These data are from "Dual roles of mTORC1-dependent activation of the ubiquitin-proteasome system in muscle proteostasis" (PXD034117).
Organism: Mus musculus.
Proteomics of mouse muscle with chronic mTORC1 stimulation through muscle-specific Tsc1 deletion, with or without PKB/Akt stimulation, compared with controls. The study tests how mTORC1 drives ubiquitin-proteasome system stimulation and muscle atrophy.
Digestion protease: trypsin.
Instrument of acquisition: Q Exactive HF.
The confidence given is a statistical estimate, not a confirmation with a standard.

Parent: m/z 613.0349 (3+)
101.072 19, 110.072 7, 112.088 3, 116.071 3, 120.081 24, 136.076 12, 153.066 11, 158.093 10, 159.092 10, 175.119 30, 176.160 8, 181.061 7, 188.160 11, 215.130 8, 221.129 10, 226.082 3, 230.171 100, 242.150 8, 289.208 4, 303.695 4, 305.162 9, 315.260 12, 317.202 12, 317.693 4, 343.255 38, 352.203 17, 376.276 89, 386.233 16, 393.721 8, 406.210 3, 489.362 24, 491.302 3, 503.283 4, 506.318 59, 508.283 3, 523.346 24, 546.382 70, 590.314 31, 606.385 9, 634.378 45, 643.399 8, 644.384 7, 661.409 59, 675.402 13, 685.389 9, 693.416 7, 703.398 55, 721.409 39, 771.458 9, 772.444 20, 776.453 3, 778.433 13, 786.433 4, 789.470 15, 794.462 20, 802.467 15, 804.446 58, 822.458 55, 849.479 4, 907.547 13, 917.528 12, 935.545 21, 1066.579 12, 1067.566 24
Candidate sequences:
#1 [+229.1629]-LYQSTLLQDGLK[+229.1629] (high, 99%)
Modifications: a TMT 6/10/11-plex tag on the N-terminus and a TMT 6/10/11-plex tag on K12; Chemical formula: C78[13C]8H143N17[15N]2O24; Precursor error: +3.6 ppm; Bond coverage: 11 of 11; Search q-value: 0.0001; Order not fixed by the main ion series: none
Interpreted peaks:
imm. Q 101.072
imm. Y 136.076
whole tag 230.171
int LQ 242.150
a1 315.260
b1 343.255
y1 376.276
y5-H2O^2+ 386.233
y2 489.362
b2 506.318
y3 546.382
a3 606.385
b3 634.378
y4-H2O 643.399
y4-NH3 644.384
y4 661.409
a4 693.416
b4-H2O 703.398
b4 721.409
y5-H2O 771.458
y5-NH3 772.444
y5 789.470
a5 794.462
b5-H2O 804.446
b5 822.458
a6 907.547
b6-H2O 917.528
b6 935.545